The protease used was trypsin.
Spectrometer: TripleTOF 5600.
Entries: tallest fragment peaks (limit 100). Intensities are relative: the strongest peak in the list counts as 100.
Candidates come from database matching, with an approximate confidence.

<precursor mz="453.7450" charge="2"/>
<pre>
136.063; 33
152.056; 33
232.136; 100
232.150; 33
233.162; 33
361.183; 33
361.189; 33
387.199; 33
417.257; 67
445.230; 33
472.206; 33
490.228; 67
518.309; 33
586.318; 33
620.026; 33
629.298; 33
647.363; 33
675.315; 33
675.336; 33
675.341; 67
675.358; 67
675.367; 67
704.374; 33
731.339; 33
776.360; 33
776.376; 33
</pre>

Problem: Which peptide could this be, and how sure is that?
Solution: IFREEGR
Confidence: probable, 85%
Next best: something unlisted [unlikely, 15%]

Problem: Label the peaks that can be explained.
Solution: 232.136: y2, 417.257: b3, 490.228: y4, 675.341: b5, 233.162: a2, 361.183: y3, 445.230: precursor-NH3++, 472.206: y4-H2O, 629.298: y5-NH3, 776.376: y6-NH3

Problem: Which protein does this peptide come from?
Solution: Uncharacterized protein (CHLRE_09g388200v5, A8IZK3), residues 183 to 189.

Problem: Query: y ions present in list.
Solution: y2, y3 and y4.

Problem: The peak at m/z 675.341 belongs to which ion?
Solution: m/z 675.341 = b5; the first 5 residues (IFREE), charge 1+.